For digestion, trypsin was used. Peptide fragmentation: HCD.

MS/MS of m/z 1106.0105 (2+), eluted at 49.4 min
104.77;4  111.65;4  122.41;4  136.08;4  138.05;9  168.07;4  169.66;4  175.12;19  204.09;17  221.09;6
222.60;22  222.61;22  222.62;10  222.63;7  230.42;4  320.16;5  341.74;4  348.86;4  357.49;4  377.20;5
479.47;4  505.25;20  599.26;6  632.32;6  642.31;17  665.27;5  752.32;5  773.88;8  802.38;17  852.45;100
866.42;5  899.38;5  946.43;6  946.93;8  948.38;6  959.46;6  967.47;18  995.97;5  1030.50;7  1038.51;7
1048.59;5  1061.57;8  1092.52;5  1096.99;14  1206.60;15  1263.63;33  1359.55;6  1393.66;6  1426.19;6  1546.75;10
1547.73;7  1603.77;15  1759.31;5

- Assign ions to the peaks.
  y7 = 852.45, y12 = 1263.63, y4 = 505.25, y1 = 175.12, y8 = 967.47, y16 2+ = 802.38, y5 = 642.31, y11 = 1206.60, y16 = 1603.77, parent-H2O 2+ = 1096.99, y15 = 1546.75, y15 2+ = 773.88, y19 2+ isotope = 946.93, y9 = 1038.51, y19 2+ = 946.43, b15 = 1359.55, b10 = 948.38, y12 2+ = 632.32, b2 = 221.09, y3 = 377.20, y20 2+ = 995.97, b7 = 665.27, y18 2+ = 866.42, y10-NH3 = 1092.52, b3 = 320.16, imm. Y = 136.08

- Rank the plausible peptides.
  GYVC(cam)GAGPGEGPAADPLHQAMR, almost certain

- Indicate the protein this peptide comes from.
  Bcl-2-like protein 2 (BCL2L2, Q92843), residues 26 to 47.